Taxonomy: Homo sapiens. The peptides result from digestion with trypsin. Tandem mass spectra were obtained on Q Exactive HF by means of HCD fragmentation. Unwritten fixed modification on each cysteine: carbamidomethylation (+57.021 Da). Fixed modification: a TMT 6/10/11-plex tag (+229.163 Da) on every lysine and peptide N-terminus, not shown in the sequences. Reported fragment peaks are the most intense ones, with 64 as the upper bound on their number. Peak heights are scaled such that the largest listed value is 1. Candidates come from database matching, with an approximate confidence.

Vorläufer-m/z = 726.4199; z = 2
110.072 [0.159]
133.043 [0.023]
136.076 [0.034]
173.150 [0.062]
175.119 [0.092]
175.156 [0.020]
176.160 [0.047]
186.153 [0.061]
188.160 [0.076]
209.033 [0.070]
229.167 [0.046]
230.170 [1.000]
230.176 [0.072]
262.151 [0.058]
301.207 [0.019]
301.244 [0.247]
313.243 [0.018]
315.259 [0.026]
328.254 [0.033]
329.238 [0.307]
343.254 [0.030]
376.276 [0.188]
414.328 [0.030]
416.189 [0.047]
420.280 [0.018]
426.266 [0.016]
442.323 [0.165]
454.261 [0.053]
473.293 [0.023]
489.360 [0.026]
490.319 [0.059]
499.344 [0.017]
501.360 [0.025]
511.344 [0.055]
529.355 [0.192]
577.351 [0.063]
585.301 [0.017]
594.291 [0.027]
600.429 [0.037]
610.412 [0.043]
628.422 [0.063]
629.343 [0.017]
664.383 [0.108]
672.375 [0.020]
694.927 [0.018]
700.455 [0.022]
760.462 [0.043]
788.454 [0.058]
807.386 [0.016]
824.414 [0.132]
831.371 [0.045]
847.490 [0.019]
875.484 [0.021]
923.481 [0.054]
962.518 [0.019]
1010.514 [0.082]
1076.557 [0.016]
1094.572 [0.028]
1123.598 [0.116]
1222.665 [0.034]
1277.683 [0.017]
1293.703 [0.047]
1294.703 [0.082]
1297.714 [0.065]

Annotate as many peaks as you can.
{"intact tag": 230.170, "b1": 329.238, "a1": 301.244, "b3": 529.355, "y1": 376.276, "b2": 442.323, "y5": 824.414, "y8": 1123.598, "y4": 664.383, "y7": 1010.514, "b4": 628.422, "y3": 577.351, "y2": 490.319, "b5": 788.454, "b3-H2O": 511.344, "y6": 923.481, "b4-H2O": 610.412, "a5": 760.462, "a4": 600.429, "a2": 414.328, "a3": 501.360, "y2-NH3": 473.293, "immonium C(cam)": 133.043, "b6": 875.484, "b7": 962.518, "a6": 847.490, "b8": 1076.557, "y5-NH3": 807.386}

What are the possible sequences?
VLSVCSSNK (high, 99%)